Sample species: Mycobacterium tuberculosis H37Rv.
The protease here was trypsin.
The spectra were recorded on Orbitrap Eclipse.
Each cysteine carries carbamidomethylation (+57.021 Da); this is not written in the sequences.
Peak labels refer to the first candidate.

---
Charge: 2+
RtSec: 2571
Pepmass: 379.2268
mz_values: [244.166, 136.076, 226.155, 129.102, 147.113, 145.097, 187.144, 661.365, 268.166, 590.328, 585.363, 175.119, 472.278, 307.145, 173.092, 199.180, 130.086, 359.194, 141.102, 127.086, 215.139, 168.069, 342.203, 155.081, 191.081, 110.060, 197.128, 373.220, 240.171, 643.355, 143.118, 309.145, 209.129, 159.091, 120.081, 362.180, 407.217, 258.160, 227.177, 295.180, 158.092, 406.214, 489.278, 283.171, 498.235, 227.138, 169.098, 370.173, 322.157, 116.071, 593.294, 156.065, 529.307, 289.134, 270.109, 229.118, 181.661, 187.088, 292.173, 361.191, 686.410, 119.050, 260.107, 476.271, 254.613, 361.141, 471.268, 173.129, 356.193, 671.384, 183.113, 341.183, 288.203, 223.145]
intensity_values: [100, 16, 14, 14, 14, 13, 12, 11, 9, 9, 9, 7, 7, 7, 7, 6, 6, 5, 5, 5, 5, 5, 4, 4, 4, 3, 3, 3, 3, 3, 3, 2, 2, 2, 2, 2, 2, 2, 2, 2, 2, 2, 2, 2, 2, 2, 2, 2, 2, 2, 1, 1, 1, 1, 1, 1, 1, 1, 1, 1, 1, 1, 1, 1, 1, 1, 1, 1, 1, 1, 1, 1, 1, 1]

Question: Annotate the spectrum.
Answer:
147.113 → y1 +K
244.166 → y2 +P
359.194 → y3 +D
472.278 → y4 +I
585.363 → y5 +L
686.410 → y6 +T
173.092 → b2 +AT
129.102 → y1-H2O
130.086 → y1-NH3
226.155 → y2-H2O
227.138 → y2-NH3
341.183 → y3-H2O
155.081 → b2-H2O
268.166 → b3-H2O
145.097 → a2
187.144 → int. TL-CO
197.128 → int. TL-H2O
199.180 → int. LI-CO
215.139 → int. TL
227.177 → int. LI
229.118 → int. ID
342.203 → int. LID

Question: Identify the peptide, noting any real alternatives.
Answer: ATLIDPK, 99%

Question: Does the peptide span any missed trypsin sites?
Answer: None were missed.